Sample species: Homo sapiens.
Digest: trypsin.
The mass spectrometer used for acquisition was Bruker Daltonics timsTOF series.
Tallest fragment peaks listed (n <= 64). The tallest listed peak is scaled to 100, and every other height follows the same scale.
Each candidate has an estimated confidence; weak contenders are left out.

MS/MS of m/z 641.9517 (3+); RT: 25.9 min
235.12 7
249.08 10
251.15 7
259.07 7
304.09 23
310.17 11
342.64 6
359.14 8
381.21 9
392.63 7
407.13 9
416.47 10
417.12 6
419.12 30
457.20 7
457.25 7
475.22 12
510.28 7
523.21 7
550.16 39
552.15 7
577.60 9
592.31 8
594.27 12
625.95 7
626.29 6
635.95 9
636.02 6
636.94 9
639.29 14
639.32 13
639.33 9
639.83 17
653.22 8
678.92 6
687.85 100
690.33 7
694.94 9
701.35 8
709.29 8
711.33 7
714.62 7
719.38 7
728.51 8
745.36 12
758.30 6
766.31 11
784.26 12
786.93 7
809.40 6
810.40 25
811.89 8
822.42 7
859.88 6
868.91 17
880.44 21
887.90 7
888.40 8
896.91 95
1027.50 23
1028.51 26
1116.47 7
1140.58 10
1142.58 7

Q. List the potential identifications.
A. MGDMDPHIFAVAEEAYK 99%

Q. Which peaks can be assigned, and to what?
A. 235.12 PH internal; 251.15 HI internal; 304.09 b3; 310.17 y2; 381.21 y3; 392.63 b7(2+); 417.12 b4-18; 419.12 GDMD internal; 550.16 b5; 635.95 parent-18(3+); 639.29 y5; 639.33 y11(2+); 687.85 y12(2+); 745.36 y13(2+); 784.26 b7; 809.40 y7; 859.88 y15-17(2+); 880.44 y8; 887.90 y16-18(2+); 888.40 y16-17(2+); 896.91 y16(2+); 1027.50 y9; 1028.51 y9 M+1; 1140.58 y10